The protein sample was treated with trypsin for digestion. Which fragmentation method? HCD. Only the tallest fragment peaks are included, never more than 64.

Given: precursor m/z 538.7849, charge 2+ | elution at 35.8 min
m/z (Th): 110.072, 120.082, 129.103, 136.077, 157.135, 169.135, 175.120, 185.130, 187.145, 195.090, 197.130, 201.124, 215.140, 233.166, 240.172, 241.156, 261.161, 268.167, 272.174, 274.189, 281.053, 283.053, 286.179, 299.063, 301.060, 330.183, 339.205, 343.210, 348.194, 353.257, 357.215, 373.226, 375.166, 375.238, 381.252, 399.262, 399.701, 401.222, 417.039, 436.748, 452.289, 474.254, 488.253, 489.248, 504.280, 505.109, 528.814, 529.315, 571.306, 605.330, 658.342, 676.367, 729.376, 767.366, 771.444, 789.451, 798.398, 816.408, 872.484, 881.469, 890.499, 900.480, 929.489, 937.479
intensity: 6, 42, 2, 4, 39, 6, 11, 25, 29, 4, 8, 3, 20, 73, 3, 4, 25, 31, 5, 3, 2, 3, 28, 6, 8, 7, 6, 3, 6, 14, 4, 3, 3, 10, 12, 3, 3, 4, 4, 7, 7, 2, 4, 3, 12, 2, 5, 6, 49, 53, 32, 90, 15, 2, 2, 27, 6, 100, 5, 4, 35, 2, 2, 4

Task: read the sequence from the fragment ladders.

The precursor appears at m/z 538.7849 with charge 2+; its neutral mass is 1075.555 Da.

y series, read from the C-terminus, beginning at water plus a proton (19.018):
y1 175.120: +156.102 = R
y2 272.174: +97.054 = P
y3 343.210: +71.036 = A
y4 474.254: +131.044 = M
y5 571.306: +97.052 = P
y6 658.342: +87.036 = S
y7 729.376: +71.034 = A
y8 816.408: +87.032 = S
y9 929.489: +113.081 = L/I
Whole peptide (MH+) minus the last y ion: 147.07 = F

The b series goes from the N-terminus, and its starting value is a proton (1.007):
b2 261.161: +260.154 = a mass that would fit F + L/I
b3 348.194: +87.033 = S

FLSASPMAPR, calculated mass 1075.548 Da, is the peptide that was matched. The steps do not tell L from I, so the letters chosen there are not shown by the ladders.

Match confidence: 0.99
Matched peaks: 120.08 [F immonium]; 175.12 [y1]; 201.12 [internal-LS]; 233.17 [a2]; 261.16 [b2]; 272.17 [y2]; 330.18 [b3-H2O]; 343.21 [y3]; 348.19 [b3]; 399.70 [y8-H2O++]; 401.22 [b4-H2O]; 474.25 [y4]; 488.25 [b5-H2O]; 571.31 [y5]; 658.34 [y6]; 729.38 [y7]; 798.40 [y8-H2O]; 816.41 [y8]; 929.49 [y9]
Probably mixed in: ALTLATETVR/2 at m/z 537.81, with 185.13 [b2]; 274.19 [y2]; 286.18 [b3]; 375.24 [y3]; 399.26 [b4]; 504.28 [y4]; 605.33 [y5]; 676.37 [y6]; 789.45 [y7]; 890.50 [y8]